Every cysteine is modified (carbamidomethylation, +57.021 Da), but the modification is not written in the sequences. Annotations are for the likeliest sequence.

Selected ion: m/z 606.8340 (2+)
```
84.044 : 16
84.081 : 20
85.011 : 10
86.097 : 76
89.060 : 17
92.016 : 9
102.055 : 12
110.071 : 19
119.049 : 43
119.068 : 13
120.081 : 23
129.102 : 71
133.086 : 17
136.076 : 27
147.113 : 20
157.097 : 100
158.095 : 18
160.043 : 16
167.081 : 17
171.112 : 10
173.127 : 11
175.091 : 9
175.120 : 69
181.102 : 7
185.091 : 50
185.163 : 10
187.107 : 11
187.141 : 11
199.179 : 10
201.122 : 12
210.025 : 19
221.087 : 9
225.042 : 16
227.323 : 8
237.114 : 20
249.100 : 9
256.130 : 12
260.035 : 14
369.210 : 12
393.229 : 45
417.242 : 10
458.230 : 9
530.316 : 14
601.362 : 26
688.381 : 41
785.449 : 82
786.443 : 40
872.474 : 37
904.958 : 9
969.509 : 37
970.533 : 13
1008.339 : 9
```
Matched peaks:
ion	m/z
b2	157.097
y7	785.449
L/I immonium	86.097
a2	129.102
y1	175.120
internal-SP	185.091
y7²⁺	393.229
y6	688.381
y7 iso1	786.443
y8	872.474
y9	969.509
y5	601.362
y1-NH3	158.095
internal-SP-H2O	167.081
E-H2O immonium	84.044
y4	530.316
internal-PSAI	369.210
internal-PSA	256.130
E immonium	102.055
internal-VS	187.107
y3	417.242
Putative peptide: GVSPSPSAILER, 99%
Calculated monoisotopic mass: 1211.6510 Da; Matched intensity: 64%; Measured neutral mass: 1211.653 Da; Stretches of unproven order: G1-V2, L10-E11

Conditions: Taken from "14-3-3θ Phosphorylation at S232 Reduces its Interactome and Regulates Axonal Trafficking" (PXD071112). Sample species: Mus musculus. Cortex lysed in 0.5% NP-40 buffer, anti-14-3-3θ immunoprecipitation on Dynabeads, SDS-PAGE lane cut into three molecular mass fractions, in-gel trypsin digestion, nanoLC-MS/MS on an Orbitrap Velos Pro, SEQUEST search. Proteolysis: trypsin. Recorded with HCD fragmentation (instrument: LTQ Orbitrap Velos).